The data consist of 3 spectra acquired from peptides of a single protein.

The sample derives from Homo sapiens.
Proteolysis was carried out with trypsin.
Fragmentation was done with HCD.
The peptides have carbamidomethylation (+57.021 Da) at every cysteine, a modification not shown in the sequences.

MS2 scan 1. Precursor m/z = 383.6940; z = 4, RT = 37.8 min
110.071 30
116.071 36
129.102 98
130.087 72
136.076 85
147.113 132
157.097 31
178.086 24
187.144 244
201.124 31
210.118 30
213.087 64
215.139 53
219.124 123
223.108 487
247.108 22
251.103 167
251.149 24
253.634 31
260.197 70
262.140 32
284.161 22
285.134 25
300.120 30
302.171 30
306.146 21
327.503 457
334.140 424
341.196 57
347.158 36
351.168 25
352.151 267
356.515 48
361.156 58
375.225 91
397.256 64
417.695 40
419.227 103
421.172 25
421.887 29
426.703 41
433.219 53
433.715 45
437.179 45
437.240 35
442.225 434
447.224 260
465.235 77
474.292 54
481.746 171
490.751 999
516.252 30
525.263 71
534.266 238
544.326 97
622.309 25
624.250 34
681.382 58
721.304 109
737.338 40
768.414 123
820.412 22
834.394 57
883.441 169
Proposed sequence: SYTISPN[+0.9840]SHFHIK
ID confidence: secure
Next best: none
Peak labels:
110.071 30 <Imm-H>
116.071 36 <unassigned>
129.102 98 <y1-H2O>
130.087 72 <y1-NH3>
136.076 85 <Imm-Y>
147.113 132 <y1>
157.097 31 <unassigned>
178.086 24 <unassigned>
187.144 244 <TI-CO internal>
201.124 31 <IS internal>
210.118 30 <unassigned>
213.087 64 <PN[+0.9840] internal>
215.139 53 <TI internal>
219.124 123 <unassigned>
223.108 487 <a2>
247.108 22 <unassigned>
251.103 167 <b2>
251.149 24 <HI internal>
253.634 31 <unassigned>
260.197 70 <y2>
262.140 32 <unassigned>
284.161 22 <TIS-H2O internal>
285.134 25 <HF internal>
300.120 30 <SPN[+0.9840] internal>
302.171 30 <TIS internal>
306.146 21 <unassigned>
327.503 457 <y8^3>
334.140 424 <b3-H2O>
341.196 57 <y5^2>
347.158 36 <unassigned>
351.168 25 <unassigned>
352.151 267 <b3>
356.515 48 <y9^3>
361.156 58 <unassigned>
375.225 91 <unassigned>
397.256 64 <y3>
417.695 40 <unassigned>
419.227 103 <unassigned>
421.172 25 <unassigned>
421.887 29 <unassigned>
426.703 41 <unassigned>
433.219 53 <y7-H2O^2>
433.715 45 <y7-NH3^2>
437.179 45 <PN[+0.9840]SH internal>
437.240 35 <a4>
442.225 434 <y7^2>
447.224 260 <b4-H2O>
465.235 77 <b4>
474.292 54 <unassigned>
481.746 171 <y8-H2O^2>
490.751 999 <y8^2>
516.252 30 <unassigned>
525.263 71 <y9-H2O^2>
534.266 238 <y9^2>
544.326 97 <y4>
622.309 25 <unassigned>
624.250 34 <unassigned>
681.382 58 <y5>
721.304 109 <PN[+0.9840]SHFH internal>
737.338 40 <unassigned>
768.414 123 <y6>
820.412 22 <unassigned>
834.394 57 <unassigned>
883.441 169 <y7>

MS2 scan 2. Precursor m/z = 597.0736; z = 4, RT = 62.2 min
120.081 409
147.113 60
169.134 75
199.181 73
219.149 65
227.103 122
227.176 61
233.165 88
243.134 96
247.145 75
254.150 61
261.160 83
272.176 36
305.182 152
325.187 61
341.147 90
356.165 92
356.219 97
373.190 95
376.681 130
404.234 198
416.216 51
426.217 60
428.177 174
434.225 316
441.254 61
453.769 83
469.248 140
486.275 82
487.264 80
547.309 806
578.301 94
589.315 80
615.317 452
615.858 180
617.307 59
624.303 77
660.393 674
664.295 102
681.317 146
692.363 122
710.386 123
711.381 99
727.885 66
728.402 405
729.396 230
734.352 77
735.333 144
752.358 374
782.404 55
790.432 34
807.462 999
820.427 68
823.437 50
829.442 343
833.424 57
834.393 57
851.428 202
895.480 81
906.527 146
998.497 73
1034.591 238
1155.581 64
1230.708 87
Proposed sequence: QMLLEIPENSPVGAVFLLESAK
ID confidence: secure
Next best: none
Peak labels:
120.081 409 <Imm-F>
147.113 60 <y1>
169.134 75 <unassigned>
199.181 73 <LL-CO internal>
219.149 65 <VF-CO internal>
227.103 122 <PE internal>
227.176 61 <LL internal>
233.165 88 <FL-CO internal>
243.134 96 <LE internal>
247.145 75 <VF internal>
254.150 61 <PVG internal>
261.160 83 <FL internal>
272.176 36 <unassigned>
305.182 152 <y3>
325.187 61 <PVGA internal>
341.147 90 <PEN internal>
356.165 92 <b3-NH3>
356.219 97 <LLE internal>
373.190 95 <b3>
376.681 130 <unassigned>
404.234 198 <y7^2>
416.216 51 <y4-H2O>
426.217 60 <unassigned>
428.177 174 <PENS internal>
434.225 316 <y4>
441.254 61 <unassigned>
453.769 83 <y8^2>
469.248 140 <b4-NH3>
486.275 82 <b4>
487.264 80 <unassigned>
547.309 806 <y5>
578.301 94 <unassigned>
589.315 80 <unassigned>
615.317 452 <b5>
615.858 180 <y12^2>
617.307 59 <unassigned>
624.303 77 <PENSPV internal>
660.393 674 <y6>
664.295 102 <unassigned>
681.317 146 <unassigned>
692.363 122 <unassigned>
710.386 123 <b6-H2O>
711.381 99 <b6-NH3>
727.885 66 <unassigned>
728.402 405 <b6>
729.396 230 <unassigned>
734.352 77 <unassigned>
735.333 144 <unassigned>
752.358 374 <unassigned>
782.404 55 <unassigned>
790.432 34 <y7-NH3>
807.462 999 <y7>
820.427 68 <unassigned>
823.437 50 <unassigned>
829.442 343 <y16^2>
833.424 57 <unassigned>
834.393 57 <unassigned>
851.428 202 <unassigned>
895.480 81 <unassigned>
906.527 146 <y8>
998.497 73 <unassigned>
1034.591 238 <y10>
1155.581 64 <b10>
1230.708 87 <y12>

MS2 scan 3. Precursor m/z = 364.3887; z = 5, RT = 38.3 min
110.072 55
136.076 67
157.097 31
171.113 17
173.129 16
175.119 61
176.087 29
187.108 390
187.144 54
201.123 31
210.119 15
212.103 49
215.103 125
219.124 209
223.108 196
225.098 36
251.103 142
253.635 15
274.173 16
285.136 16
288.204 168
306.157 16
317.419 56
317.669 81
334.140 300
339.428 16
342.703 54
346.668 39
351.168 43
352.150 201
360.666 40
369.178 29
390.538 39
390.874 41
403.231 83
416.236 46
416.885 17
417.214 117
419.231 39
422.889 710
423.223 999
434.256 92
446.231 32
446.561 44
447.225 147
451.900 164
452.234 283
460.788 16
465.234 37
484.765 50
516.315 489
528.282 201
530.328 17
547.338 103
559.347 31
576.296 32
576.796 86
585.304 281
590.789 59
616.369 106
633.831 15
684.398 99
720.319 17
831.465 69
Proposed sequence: SYTISPNSHFHIKMR
ID confidence: secure
Next best: none
Peak labels:
110.072 55 <Imm-H>
136.076 67 <Imm-Y>
157.097 31 <unassigned>
171.113 17 <unassigned>
173.129 16 <IS-CO internal>
175.119 61 <y1>
176.087 29 <unassigned>
187.108 390 <unassigned>
187.144 54 <unassigned>
201.123 31 <IS internal>
210.119 15 <unassigned>
212.103 49 <PN internal>
215.103 125 <unassigned>
219.124 209 <unassigned>
223.108 196 <a2>
225.098 36 <SH internal>
251.103 142 <b2>
253.635 15 <unassigned>
274.173 16 <y4^2>
285.136 16 <HF internal>
288.204 168 <unassigned>
306.157 16 <y2>
317.419 56 <unassigned>
317.669 81 <unassigned>
334.140 300 <b3-H2O>
339.428 16 <unassigned>
342.703 54 <y5^2>
346.668 39 <unassigned>
351.168 43 <unassigned>
352.150 201 <b3>
360.666 40 <unassigned>
369.178 29 <unassigned>
390.538 39 <y9^3>
390.874 41 <y9^3+i>
403.231 83 <unassigned>
416.236 46 <y6^2>
416.885 17 <unassigned>
417.214 117 <unassigned>
419.231 39 <unassigned>
422.889 710 <y10^3>
423.223 999 <y10^3+i>
434.256 92 <y3>
446.231 32 <unassigned>
446.561 44 <unassigned>
447.225 147 <b4-H2O>
451.900 164 <y11^3>
452.234 283 <unassigned>
460.788 16 <unassigned>
465.234 37 <b4>
484.765 50 <y7^2>
516.315 489 <unassigned>
528.282 201 <y8^2>
530.328 17 <unassigned>
547.338 103 <y4>
559.347 31 <unassigned>
576.296 32 <y9-H2O^2>
576.796 86 <y9-NH3^2>
585.304 281 <y9^2>
590.789 59 <unassigned>
616.369 106 <unassigned>
633.831 15 <y10^2>
684.398 99 <y5>
720.319 17 <PNSHFH internal>
831.465 69 <y6>

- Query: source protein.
  Protocadherin beta-11 (PCDHB11, Q9Y5F2).

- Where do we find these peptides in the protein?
  QMLLEIPENSPVGAVFLLESAK (137-158), SYTISPNSHFHIK (169-181), SYTISPNSHFHIKMR (169-183).

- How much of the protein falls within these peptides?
  Covered residues: 37/797 (5%).